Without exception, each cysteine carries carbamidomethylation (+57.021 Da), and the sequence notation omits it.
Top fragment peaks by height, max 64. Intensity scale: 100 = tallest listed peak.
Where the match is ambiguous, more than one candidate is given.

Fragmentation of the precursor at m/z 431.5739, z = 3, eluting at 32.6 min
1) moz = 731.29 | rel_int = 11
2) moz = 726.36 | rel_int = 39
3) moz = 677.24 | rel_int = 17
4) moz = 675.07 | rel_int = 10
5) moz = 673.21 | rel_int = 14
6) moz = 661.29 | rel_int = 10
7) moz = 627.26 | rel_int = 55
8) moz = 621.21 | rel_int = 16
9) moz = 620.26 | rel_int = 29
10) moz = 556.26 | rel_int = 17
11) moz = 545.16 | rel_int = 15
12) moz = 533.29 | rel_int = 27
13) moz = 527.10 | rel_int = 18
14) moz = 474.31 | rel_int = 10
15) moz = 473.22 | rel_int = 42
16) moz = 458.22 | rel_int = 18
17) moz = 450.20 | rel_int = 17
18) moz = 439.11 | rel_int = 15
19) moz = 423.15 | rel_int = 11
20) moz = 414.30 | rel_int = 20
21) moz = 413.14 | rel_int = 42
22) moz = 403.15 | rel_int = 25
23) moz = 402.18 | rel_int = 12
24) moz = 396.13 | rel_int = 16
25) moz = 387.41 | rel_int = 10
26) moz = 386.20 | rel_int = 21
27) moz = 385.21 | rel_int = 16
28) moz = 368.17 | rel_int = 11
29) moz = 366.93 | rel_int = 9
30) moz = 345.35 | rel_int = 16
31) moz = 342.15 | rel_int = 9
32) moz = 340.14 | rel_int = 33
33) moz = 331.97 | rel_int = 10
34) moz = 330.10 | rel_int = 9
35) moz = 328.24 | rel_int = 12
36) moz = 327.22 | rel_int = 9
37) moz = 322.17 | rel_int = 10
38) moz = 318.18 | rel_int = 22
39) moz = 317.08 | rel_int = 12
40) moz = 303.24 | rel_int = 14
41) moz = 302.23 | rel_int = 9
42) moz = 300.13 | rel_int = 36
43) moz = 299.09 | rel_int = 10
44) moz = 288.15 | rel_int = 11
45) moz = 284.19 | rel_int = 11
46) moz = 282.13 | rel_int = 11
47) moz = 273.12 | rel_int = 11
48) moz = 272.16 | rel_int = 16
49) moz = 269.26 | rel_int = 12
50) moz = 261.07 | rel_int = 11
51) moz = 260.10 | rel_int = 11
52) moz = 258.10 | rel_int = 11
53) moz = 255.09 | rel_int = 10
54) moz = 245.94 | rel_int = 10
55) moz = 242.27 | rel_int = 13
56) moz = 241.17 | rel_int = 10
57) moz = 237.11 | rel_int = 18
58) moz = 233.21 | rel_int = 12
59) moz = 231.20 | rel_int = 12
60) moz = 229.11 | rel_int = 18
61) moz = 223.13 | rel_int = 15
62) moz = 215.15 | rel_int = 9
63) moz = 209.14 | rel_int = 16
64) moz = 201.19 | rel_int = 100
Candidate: RTSLSQFANIR (very high)
Chemical formula: C55H93N19O17
Calculated monoisotopic mass: 1291.6997 Da
Precursor mass error: +0.1 ppm
Intensity explained: 16%
Backbone bonds with an ion: 7 of 10
Organism: Bacillus subtilis
Neutral mass: 1291.700 Da
Residues the ladder does not order: R1-T2, S3-L4, I10-R11
Identified fragments:
ion	m/z
y4	473.22
y5	620.26
b4	458.22
y5 isotope	621.21
b5	545.16
b6	673.21
y3	402.18
b2	258.10
y2	288.15
y4 isotope	474.31

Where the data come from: The material is from Bacillus subtilis subsp. subtilis NCIB 3610 = ATCC 6051 = DSM 10. Recorded for this sample: strain: NCIB 3610; material: pellicle biofilm cells; time: 32 h. Proteins were subjected to digestion with trypsin. Method used for fragmentation: HCD. Fragment masses are of low resolution, good to about 0.5 m/z.